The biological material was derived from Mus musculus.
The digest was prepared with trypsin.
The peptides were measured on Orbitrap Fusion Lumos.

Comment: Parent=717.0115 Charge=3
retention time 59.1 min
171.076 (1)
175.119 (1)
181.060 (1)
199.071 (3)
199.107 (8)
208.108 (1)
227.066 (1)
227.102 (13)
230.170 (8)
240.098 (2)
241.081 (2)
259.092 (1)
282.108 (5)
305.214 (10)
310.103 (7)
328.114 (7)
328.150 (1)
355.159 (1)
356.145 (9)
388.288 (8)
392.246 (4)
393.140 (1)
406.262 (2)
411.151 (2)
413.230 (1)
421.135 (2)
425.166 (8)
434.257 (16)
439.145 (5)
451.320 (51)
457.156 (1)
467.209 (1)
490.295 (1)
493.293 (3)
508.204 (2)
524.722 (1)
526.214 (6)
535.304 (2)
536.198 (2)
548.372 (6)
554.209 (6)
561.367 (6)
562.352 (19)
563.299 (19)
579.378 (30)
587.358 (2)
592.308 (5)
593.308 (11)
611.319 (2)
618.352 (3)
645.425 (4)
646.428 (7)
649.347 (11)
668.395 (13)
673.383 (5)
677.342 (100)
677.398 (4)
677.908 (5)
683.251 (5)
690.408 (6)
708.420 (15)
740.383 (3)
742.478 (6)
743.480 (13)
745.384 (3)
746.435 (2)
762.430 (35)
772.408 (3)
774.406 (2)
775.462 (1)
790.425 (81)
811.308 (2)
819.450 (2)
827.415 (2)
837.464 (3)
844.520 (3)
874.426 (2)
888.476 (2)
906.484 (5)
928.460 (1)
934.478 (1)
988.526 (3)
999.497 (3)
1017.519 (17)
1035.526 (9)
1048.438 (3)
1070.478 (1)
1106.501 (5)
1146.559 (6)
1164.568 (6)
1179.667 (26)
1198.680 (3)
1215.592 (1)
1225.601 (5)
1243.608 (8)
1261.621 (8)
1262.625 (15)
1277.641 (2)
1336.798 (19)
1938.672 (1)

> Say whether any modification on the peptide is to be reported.
Yes; a TMTpro tag on the N-terminus, phosphorylation on S8 and a TMTpro tag on K12.

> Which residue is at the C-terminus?
The residue is lysine (K).

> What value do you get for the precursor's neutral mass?
2148.013 Da = 3 × (m/z − 1.00728).

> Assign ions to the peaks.
- 199.107: int PE-CO
- 227.102: int PE
- 241.081: int EE-H2O
- 259.092: int EE
- 305.214: tag ion
- 356.145: int PEE
- 406.262: a1
- 434.257: b1
- 451.320: y1
- 535.304: a2
- 561.367: y2-H2O
- 562.352: y2-NH3
- 563.299: b2
- 579.378: y2
- 649.347: a3
- 677.342: b3
- 690.408: y3-H2O
- 708.420: y3
- 762.430: a4
- 772.408: b4-H2O
- 790.425: b4
- 819.450: y4-H2O
- 837.464: y4
- 906.484: y5-H3PO4
- 999.497: b6-NH3
- 1035.526: y6-H3PO4
- 1164.568: y7-H3PO4
- 1261.621: y8-H3PO4

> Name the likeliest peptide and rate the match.
(+304.21)-EENLPEES(+79.97)EEQK(+304.21), probability 99%

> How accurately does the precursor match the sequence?
m/z (calc) = 717.0113; error = +0.3 ppm.

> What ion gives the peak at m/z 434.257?
The signal at m/z 434.257 corresponds to b1, namely the first residue (E), charge 1+.

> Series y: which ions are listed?
y1, y2, y3 and y4.

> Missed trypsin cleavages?
No.